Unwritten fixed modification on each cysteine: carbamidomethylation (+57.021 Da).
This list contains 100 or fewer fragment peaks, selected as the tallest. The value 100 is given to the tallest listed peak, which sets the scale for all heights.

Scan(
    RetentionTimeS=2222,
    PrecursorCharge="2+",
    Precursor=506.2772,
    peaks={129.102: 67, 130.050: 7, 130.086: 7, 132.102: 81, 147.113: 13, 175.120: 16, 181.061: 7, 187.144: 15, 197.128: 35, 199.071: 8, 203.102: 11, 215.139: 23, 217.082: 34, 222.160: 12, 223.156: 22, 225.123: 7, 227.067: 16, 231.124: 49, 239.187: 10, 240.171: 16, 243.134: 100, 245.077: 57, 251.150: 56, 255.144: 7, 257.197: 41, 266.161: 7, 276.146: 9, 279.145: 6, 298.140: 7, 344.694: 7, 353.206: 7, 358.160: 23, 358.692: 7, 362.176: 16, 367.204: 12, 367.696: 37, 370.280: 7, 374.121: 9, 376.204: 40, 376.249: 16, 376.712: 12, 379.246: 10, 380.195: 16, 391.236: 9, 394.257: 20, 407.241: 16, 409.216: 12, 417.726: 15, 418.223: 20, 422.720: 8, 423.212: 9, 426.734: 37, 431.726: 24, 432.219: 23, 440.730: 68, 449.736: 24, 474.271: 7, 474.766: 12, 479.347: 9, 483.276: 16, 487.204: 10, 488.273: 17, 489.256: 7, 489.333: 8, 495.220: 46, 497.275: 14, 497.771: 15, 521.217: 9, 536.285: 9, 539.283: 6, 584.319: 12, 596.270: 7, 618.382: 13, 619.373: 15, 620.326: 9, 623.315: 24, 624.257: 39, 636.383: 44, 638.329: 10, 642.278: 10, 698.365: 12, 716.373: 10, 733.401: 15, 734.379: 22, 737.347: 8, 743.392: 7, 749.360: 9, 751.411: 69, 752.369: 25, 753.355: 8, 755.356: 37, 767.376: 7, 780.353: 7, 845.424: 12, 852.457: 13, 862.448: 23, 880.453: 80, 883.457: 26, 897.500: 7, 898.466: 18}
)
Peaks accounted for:
- y1, 132.102
- y6, 755.356
- y7, 883.457
- b2, 257.197
- b3, 394.257
- b5, 636.383
- b6, 751.411
- b7, 880.453
- b7^2, 440.730
- y2-H2O, 243.134
- y3-H2O, 358.160
- y4-H2O, 487.204
- y6-H2O, 737.347
- b2-H2O, 239.187
- b2-NH3, 240.171
- b3-H2O, 376.249
- b4-H2O, 489.333
- b6-H2O, 733.401
- b6-NH3, 734.379
- b6-H2O^2, 367.204
- b6-NH3^2, 367.696
- b7-H2O, 862.448
- b7-H2O^2, 431.726
- b7-NH3^2, 432.219
- a7, 852.457
- parent-H2O^2, 497.275
- int ED-CO, 217.082
- int HL-CO, 223.156
- int ED-H2O, 227.067
- int ED, 245.077
- int HL, 251.150
- int KH, 266.161
- int EDE, 374.121
- int KHL, 379.246
- int HLE, 380.195
- int HLED, 495.220
Shortlist:
  KKHLEDEL: 99%
Modified residues: none
Elemental formula: C44H74N12O15
Monoisotopic mass: 1010.5397 Da
Mass error: +0.2 ppm
Bonds covered: 6 of 7
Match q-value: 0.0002
Source protein: Thioredoxin domain-containing protein 12 (TXNDC12, O95881)
Protein positions: 165-172
Protein's organism: Homo sapiens
Precursor neutral mass: 1010.540 Da

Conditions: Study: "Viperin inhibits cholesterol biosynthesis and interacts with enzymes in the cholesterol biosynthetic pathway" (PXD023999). In terms of species, the sample is from Homo sapiens. Experimental condition: strain: HEK293T; material: cells; genotype: 3x-FLAG-viperin overexpression; treatment: anti-FLAG pull-down; extract: anti-FLAG immunoprecipitation. Digestion: trypsin. Acquisition details: instrument Orbitrap Fusion, fragmentation HCD.